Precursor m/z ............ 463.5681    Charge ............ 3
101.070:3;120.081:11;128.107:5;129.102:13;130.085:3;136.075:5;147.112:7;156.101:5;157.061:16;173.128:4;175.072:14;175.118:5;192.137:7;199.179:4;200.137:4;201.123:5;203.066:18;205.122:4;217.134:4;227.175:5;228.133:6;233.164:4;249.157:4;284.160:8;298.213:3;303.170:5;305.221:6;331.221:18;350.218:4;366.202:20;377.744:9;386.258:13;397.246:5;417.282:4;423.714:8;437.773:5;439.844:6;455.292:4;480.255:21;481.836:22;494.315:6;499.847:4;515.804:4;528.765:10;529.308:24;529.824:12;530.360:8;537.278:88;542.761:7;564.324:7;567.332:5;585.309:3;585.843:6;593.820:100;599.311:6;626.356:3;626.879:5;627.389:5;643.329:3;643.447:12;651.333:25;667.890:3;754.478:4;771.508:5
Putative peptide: SDINLDWVDRR
Posterior probability: 0.99
Modifications: none | Molecular formula: C59H93N19O20 | Mass error: -1.4 ppm | Intensity explained: 50%
Peak assignments: {"a2": 175.072, "y1": 175.118, "IN-CO internal": 200.137, "b2": 203.066, "IN internal": 228.133, "y2": 331.221, "y5++": 366.202, "y6++": 423.714, "y7++": 480.255, "y8-NH3++": 528.765, "y8++": 537.278, "y9-NH3++": 585.309, "y9++": 593.820, "y10++": 651.333}

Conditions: Sample details: run type: standard. For these spectra the fragmentation method was HCD. Sample: chemically synthesised peptides.